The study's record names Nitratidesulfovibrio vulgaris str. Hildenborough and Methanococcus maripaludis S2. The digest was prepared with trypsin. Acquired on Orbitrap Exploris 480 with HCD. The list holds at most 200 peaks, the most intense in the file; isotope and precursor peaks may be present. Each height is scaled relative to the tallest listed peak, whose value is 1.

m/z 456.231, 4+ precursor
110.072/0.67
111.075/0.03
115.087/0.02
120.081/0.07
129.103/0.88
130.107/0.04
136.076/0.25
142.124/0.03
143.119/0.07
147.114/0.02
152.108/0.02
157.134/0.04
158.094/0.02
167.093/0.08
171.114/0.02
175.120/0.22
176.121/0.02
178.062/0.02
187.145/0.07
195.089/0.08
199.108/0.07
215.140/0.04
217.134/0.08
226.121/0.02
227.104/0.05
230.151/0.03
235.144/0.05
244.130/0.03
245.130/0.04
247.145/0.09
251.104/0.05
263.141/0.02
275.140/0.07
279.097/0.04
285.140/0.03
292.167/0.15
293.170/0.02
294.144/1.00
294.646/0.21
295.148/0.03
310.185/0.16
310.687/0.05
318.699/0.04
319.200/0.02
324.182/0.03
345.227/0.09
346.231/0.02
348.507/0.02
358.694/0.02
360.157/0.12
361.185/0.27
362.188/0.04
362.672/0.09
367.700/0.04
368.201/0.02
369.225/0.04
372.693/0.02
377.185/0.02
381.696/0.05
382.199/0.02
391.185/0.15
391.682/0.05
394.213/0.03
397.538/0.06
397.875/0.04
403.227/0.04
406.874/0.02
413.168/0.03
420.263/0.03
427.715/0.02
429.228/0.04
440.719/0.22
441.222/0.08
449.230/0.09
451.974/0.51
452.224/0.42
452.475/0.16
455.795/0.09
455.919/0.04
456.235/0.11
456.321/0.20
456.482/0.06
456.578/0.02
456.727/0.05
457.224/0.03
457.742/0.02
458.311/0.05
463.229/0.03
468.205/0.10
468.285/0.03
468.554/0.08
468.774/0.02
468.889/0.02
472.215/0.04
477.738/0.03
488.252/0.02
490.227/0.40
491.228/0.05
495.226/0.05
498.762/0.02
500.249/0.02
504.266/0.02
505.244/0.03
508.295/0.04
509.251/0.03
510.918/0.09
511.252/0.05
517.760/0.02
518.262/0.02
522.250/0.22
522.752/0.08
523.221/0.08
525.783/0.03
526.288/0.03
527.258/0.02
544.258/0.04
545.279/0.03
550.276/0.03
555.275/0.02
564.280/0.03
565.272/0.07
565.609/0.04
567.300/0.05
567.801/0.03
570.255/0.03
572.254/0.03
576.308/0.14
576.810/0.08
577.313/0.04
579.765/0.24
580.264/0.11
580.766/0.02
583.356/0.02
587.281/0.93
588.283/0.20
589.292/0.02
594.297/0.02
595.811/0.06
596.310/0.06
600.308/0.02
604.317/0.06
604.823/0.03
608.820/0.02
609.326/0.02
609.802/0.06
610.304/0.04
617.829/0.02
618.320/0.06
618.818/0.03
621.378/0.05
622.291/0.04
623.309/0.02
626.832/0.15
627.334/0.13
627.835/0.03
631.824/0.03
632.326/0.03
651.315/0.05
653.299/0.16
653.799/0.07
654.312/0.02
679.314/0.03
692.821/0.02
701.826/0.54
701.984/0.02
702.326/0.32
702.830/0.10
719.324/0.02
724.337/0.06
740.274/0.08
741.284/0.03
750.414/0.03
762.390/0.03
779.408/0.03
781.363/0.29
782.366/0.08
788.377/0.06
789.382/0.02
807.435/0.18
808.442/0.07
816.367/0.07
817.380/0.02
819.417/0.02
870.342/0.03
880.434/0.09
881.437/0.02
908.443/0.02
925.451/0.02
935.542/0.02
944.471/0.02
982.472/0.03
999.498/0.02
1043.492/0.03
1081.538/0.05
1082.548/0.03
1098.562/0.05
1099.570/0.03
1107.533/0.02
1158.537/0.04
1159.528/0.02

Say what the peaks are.
294.144 = y5++, 587.281 = y5, 110.072 = imm H, 701.826 = y12++, 451.974 = p-NH3++++, 452.224 = p-NH3++++ 13C, 490.227 = y4, 702.326 = y12++ 13C, 781.363 = y7, 361.185 = y3, 136.076 = imm Y, 579.765 = y10++, 440.719 = y8++, 175.120 = y1, 522.250 = y9++, 294.646 = y5++ 13C, 588.283 = y5 13C, 653.299 = y11++, 452.475 = p-NH3++++ 13C2, 292.167 = b2, 391.185 = y7++, 360.157 = internal PFD, 580.264 = y10++ 13C, 702.830 = y12++ 13C2, 880.434 = y8, 362.672 = y6++, 510.918 = y13+++, 167.093 = internal GH-CO, 523.221 = internal PFDY, 782.366 = y7 13C, 522.752 = y9++ 13C, 195.089 = internal GH, 217.134 = internal PF-CO, 441.222 = y8++ 13C, 565.272 = y14+++, 120.081 = imm F, 275.140 = b2-NH3, 199.108 = internal PE-CO, 653.799 = y11++ 13C, 724.337 = y6, 609.802 = b10-NH3++, 618.320 = b10++, 381.696 = b6-NH3++, 235.144 = internal YV-CO, 251.104 = internal DY-CO, 1098.562 = b9, 1081.538 = b9-NH3, 391.682 = y7++ 13C, 491.228 = y4 13C, 227.104 = internal PE, 511.252 = y13+++ 13C, 245.130 = internal PF, 610.304 = b10-NH3++ 13C, 472.215 = y4-H2O, 279.097 = internal DY, 565.609 = y14+++ 13C, 362.188 = y3 13C, 622.291 = internal PFDYV, 1043.492 = y9, 457.224 = internal YVGH, 285.140 = y5-H2O++, 779.408 = b6, 1099.570 = b9 13C, 463.229 = b7-NH3++, 420.263 = b3, 1082.548 = b9-NH3 13C, 762.390 = b6-NH3, 295.148 = y5++ 13C2, 679.314 = internal PFDYVG, 413.168 = internal PEAD, 324.182 = b5-NH3++, 111.075 = imm H 13C, 618.818 = b10++ 13C, 570.255 = y5-NH3, 263.141 = internal YV, 488.252 = internal KPFD, 692.821 = y12-H2O++, 589.292 = y5 13C2, 176.121 = y1 13C, 925.451 = b7-NH3, 293.170 = b2 13C, 881.437 = y8 13C, 348.507 = y9+++, 382.199 = b6-NH3++ 13C, 158.094 = y1-NH3, 580.766 = y10++ 13C2

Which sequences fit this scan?
KYKPFDYVGHPEADR
Confidence: 99%
Alternative assignments: none found
Apparently also in the isolation window: LTTDKGEYIAVR, 3+, precursor 455.92. Ions: 215.140 = b2, 345.227 = y3, 458.311 = y4, 621.378 = y5, 750.414 = y6, 807.435 = y7, 908.443 = b8